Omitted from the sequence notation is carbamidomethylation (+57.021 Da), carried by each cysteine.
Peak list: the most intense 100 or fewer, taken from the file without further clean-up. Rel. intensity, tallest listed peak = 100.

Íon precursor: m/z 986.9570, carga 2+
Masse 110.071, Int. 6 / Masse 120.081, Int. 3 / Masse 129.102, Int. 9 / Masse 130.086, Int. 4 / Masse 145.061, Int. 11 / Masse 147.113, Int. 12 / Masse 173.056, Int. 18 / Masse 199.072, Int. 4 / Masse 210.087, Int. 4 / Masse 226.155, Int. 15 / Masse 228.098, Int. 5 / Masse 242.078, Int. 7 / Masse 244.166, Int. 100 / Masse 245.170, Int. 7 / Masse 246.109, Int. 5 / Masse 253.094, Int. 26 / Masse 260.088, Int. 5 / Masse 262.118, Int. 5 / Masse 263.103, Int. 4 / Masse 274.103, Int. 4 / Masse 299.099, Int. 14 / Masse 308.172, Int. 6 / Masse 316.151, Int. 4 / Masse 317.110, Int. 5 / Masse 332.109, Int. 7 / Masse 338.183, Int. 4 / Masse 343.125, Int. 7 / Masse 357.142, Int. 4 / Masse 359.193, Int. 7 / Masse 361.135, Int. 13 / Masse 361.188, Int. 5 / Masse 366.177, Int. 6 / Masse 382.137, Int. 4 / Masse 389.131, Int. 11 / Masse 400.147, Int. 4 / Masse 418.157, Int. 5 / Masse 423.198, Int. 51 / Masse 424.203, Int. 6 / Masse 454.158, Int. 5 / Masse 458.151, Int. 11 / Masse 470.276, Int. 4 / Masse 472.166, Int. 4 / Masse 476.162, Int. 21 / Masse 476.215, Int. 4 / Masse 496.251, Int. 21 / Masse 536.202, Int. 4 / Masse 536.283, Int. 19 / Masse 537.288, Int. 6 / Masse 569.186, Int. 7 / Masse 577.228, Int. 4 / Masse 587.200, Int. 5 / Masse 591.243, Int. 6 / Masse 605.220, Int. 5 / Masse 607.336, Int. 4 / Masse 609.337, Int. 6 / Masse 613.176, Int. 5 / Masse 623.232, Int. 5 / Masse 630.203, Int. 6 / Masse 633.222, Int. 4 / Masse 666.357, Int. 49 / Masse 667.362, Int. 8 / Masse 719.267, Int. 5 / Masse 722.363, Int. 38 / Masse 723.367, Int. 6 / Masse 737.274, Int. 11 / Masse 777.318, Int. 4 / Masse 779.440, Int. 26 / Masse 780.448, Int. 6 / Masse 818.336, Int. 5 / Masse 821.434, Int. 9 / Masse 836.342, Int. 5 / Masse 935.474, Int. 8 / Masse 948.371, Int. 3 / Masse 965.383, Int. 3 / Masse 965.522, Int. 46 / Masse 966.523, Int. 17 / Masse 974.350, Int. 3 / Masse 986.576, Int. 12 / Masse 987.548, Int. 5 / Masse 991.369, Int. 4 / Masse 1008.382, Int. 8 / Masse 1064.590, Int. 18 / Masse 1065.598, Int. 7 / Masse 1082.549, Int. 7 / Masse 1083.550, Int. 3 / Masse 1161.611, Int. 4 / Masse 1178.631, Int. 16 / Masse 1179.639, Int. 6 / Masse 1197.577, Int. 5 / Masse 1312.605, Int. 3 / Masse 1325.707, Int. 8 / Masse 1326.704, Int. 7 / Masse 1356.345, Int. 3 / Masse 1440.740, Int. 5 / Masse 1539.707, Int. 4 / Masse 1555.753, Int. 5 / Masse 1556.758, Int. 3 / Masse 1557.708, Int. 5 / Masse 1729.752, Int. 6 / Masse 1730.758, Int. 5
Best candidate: [Carbamyl]-ESGTDDFNVWIGLHDPK, probability 99%
Modified residues: carbamylation on the N-terminus; Formula: C87H125N23O30; Calculated monoisotopic mass: 1971.8963 Da; Precursor mass error: +1.6 ppm; Cleavages seen: 16 of 16; Species: Homo sapiens; Stretches of unproven order: none
Peak identities:
* 110.07 = H immonium
* 120.08 = F immonium
* 129.10 = y1-H2O
* 130.09 = y1-NH3
* 145.06 = a1
* 147.11 = y1
* 173.06 = b1
* 226.16 = y2-H2O
* 228.10 = SGT-H2O internal
* 242.08 = b2-H2O
* 244.17 = y2
* 245.17 = y2 isotope
* 246.11 = SGT internal
* 253.09 = HD internal
* 260.09 = b2
* 262.12 = FN internal
* 263.10 = DF internal
* 274.10 = GTD internal
* 299.10 = b3-H2O
* 308.17 = GLH internal
* 317.11 = b3
* 332.11 = TDD internal
* 359.19 = y3
* 361.14 = SGTD internal
* 361.19 = FNV internal
* 366.18 = LHD internal
* 389.13 = GTDD internal
* 400.15 = b4-H2O
* 418.16 = b4
* 423.20 = GLHD internal
* 424.20 = GLHD internal isotope
* 470.28 = WIGL internal
* 476.22 = DFNV internal
* 496.25 = y4
* 609.34 = y5
* 630.20 = b6-H2O
* 666.36 = y6
* 667.36 = y6 isotope
* 779.44 = y7
* 780.45 = y7 isotope
* 965.52 = y8
* 966.52 = y8 isotope
* 991.37 = b9-NH3
* 1008.38 = b9
* 1064.59 = y9
* 1065.60 = y9 isotope
* 1161.61 = y10-NH3
* 1178.63 = y10
* 1179.64 = y10 isotope
* 1325.71 = y11
* 1326.70 = y11 isotope
* 1440.74 = y12
* 1555.75 = y13
* 1556.76 = y13 isotope
* 1729.75 = b15
* 1730.76 = b15 isotope

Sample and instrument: Species sampled: Homo sapiens. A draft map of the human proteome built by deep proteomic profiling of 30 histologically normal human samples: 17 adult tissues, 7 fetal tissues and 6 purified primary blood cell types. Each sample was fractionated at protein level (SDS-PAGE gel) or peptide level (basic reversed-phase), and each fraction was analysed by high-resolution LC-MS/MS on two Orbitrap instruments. Sample details: clinical group: histologically normal; time: adult; material: pancreas; extract: basic reversed-phase peptide fractionation; method: basic reversed-phase fractionation, LTQ Orbitrap Elite; fraction: 14. The digestion used trypsin. For these spectra the fragmentation method was HCD.